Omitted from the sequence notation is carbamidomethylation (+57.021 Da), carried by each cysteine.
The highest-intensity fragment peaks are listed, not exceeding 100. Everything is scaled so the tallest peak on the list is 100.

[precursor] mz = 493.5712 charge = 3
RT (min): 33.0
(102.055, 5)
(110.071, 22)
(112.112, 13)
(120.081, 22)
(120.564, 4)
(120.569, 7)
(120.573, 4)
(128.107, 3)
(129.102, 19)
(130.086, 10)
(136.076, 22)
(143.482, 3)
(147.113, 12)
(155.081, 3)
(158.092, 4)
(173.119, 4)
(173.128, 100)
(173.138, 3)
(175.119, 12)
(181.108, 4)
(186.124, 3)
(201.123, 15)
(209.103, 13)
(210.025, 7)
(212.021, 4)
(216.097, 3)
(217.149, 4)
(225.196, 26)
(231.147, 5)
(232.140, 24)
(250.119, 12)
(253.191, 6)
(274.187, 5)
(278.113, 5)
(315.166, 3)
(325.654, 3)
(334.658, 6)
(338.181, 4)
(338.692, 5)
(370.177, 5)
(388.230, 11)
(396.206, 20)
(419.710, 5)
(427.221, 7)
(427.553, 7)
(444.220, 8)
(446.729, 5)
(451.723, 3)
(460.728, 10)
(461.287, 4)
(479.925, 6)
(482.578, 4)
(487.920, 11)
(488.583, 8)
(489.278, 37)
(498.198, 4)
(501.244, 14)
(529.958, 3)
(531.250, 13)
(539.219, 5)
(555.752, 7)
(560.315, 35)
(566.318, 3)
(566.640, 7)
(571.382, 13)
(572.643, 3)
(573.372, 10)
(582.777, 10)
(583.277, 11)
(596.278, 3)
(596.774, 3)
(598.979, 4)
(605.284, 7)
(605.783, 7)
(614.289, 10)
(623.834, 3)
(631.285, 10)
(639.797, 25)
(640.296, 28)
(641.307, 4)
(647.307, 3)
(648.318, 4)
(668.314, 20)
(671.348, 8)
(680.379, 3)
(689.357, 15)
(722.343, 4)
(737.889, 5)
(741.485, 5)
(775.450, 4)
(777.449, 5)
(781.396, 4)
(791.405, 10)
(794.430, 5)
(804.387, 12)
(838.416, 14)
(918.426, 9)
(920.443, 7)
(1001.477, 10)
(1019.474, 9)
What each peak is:
  175.119 y1 +R
  232.140 y2 +G
  444.220 y4 +PD
  531.250 y5 +S
  668.314 y6 +H
  334.658 y6(2+)
  781.396 y7 +I
  838.416 y8 +G
  419.710 y8(2+)
  1001.477 y9 +Y
  501.244 y9(2+)
  582.777 y10(2+) +Y
  639.797 y11(2+) +N
  201.123 b2 +SL
  315.166 b3 +N
  158.092 y1-NH3
  325.654 y6-H2O(2+)
  631.285 y11-NH3(2+)
  173.128 a2
  338.181 IHS internal
  498.198 NYYG internal
  110.071 Imm-H
  136.076 Imm-Y
  583.277 y10(2+) iso1
  640.296 y11(2+) iso1
Match: SLNYYGIHSPDGR (prob. 99%)
Modifications: none
Chemical formula: C65H95N19O21
Monoisotopic mass: 1477.6950 Da
Share of listed intensity explained: 40%
Cleavages seen: 10 of 12
Protein: Condensin complex subunit dpy-26 (dpy-26, G5EGE9)
Protein's organism: Caenorhabditis elegans
Stretches of unproven order: S1-L2, P10-D11

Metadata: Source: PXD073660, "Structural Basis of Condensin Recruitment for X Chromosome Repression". Derived from Caenorhabditis elegans. Recombinant proteins cross-linked with 0.5 mM BS3, cross-linked bands excised from SDS-PAGE, in-gel trypsin digest; Vanquish Neo with 50 cm µPAC Neo column, 60 min gradient; Orbitrap Ascend DDA, stepped HCD. Recorded for this sample: treatment: BS3 cross-linking; dose: 0.5 mM BS3; extract: in-gel trypsin digest of cross-linked bands. The proteins were cleaved with trypsin. Instrument = Orbitrap Ascend.